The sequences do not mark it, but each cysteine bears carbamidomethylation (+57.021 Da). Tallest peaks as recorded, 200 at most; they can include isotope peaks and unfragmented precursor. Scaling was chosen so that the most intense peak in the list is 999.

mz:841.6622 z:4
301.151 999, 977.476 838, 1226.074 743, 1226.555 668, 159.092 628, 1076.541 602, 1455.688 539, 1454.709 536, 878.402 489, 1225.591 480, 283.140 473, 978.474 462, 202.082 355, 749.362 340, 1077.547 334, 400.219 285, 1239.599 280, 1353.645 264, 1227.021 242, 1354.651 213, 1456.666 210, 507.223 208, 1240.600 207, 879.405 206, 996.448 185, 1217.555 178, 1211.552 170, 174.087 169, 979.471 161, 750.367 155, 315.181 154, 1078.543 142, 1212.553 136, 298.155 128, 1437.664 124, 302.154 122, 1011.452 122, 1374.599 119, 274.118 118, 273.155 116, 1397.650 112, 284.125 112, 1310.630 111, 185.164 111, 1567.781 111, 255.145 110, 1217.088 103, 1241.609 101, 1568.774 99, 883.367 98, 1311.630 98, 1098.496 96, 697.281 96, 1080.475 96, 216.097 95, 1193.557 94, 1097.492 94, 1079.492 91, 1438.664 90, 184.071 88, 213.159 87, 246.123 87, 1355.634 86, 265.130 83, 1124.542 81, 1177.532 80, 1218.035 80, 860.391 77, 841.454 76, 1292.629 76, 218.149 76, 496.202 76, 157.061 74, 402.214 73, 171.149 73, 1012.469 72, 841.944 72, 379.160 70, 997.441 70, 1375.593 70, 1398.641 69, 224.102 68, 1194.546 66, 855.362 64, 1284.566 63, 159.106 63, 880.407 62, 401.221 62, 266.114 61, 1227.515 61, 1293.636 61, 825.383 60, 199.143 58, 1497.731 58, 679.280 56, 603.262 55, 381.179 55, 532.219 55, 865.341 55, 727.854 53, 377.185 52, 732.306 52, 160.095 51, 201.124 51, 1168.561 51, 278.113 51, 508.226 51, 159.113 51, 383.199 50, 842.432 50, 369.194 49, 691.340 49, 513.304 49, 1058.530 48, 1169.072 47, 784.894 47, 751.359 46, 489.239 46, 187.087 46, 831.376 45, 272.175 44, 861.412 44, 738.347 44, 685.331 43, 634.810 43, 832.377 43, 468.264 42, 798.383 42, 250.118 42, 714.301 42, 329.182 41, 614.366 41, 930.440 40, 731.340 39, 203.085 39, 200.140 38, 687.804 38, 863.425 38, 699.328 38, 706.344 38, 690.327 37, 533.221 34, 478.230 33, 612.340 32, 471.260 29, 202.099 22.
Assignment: NSVVISWKPPADDGGSWITNYVVEK[GG]CEAK
Estimated confidence: 99%
Modifications: a diglycine remnant of ubiquitin on K25 | Molecular formula: C149H227N39O48S | Share of listed intensity explained: 58% | Cleavages seen: 14 of 28 | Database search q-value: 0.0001
Peak assignments: 301.15 b3, 977.48 y7, 159.09 Imm-W, 1076.54 y8, 1454.71 y11, 878.40 y6, 283.14 b3-H2O, 978.47 y7+i, 202.08 b2, 749.36 y5, 1077.55 y8+i, 400.22 b4, 1239.60 y9, 1353.65 y10, 1354.65 y10+i, 507.22 y4, 1240.60 y9+i, 879.41 y6+i, 174.09 a2, 979.47 y7+2i, 750.37 y5+i, 315.18 int WK, 1078.54 y8+2i, 1437.66 y11-NH3, 302.15 b3+i, 274.12 int SW, 273.16 a3, 284.13 b3-NH3, 185.16 int VI-CO, 1567.78 y12, 1241.61 y9+2i, 1568.77 y12+i, 216.10 int TN, 1438.66 y11-NH3+i, 184.07 b2-H2O, 213.16 int VI, 246.12 int SW-CO, 860.39 y6-H2O, 218.15 y2, 496.20 int PPADD, 402.21 int SWK, 171.15 int VV-CO, 379.16 int TNY, 880.41 y6+2i, 401.22 int WIT, 199.14 int VV, 381.18 int PPAD, 532.22 int EK[GG]C, 727.85 y11²⁺, 377.19 int NYV, 160.10 Imm-W+i, 201.12 y2-NH3, 278.11 int NY, 508.23 y4+i, 383.20 b4-NH3, 513.30 b5, 1058.53 y8-H2O, 489.24 y7²⁺, 250.12 int NY-CO, 329.18 y3-H2O, 731.34 y5-H2O, 203.09 b2+i, 200.14 y2-H2O, 533.22 int EK[GG]C+i, 478.23 int TNYV

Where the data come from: Organism of origin: Mus musculus. The enzyme used for digestion was trypsin. The instrument was Orbitrap Fusion Lumos, and the fragmentation method was HCD.